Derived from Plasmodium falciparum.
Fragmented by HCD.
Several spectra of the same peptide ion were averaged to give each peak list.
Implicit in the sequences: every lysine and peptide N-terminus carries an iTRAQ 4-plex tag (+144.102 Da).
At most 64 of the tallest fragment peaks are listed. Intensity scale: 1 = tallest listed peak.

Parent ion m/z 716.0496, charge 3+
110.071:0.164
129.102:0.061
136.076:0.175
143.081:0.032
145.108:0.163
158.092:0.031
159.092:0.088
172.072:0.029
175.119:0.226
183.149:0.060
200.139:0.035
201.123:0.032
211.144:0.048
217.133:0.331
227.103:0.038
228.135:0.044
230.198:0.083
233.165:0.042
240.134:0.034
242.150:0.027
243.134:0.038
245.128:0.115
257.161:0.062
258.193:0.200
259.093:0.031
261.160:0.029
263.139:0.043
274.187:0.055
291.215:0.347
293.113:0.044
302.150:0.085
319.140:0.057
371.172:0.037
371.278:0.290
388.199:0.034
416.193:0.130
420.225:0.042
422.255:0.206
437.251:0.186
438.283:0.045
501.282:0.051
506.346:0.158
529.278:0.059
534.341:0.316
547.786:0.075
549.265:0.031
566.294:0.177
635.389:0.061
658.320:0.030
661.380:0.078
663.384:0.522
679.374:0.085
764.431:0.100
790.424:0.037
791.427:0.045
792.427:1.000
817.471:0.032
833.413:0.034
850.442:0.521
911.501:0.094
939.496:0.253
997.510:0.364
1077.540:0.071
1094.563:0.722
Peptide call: ILYEEFLPFGNIEYVR, probability 99%
PTMs: only the fixed ones
Elemental formula: C101[13C]3H152N21[15N]O27
Monoisotopic mass: 2145.1268 Da
Explained intensity: 84%
Residues whose order the peaks leave open: G10-N11
Interpreted peaks: 136.08 = immonium Y, 145.11 = cleaved tag, 158.09 = y1-NH3, 172.07 = int. GN, 175.12 = y1, 183.15 = int. LP-CO, 200.14 = int. NI-CO, 211.14 = int. LP, 217.13 = int. PF-CO, 228.14 = int. NI, 230.20 = a1, 233.17 = int. FL-CO, 243.13 = int. IE, 245.13 = int. PF, 257.16 = y2-NH3, 258.19 = b1, 259.09 = int. EE, 261.16 = int. FL, 263.14 = int. YV, 274.19 = y2, 293.11 = int. YE, 302.15 = int. PFG, 319.14 = int. FGN, 371.28 = b2, 416.19 = int. PFGN, 420.23 = y3-NH3, 437.25 = y3, 506.35 = a3, 529.28 = int. PFGNI, 534.34 = b3, 547.79 = y9 2+, 549.27 = y4-NH3, 566.29 = y4, 635.39 = a4, 658.32 = int. PFGNIE, 663.38 = b4, 679.37 = y5, 764.43 = a5, 792.43 = b5, 833.41 = y7-NH3, 850.44 = y7, 911.50 = a6, 939.50 = b6, 997.51 = y8, 1077.54 = y9-NH3, 1094.56 = y9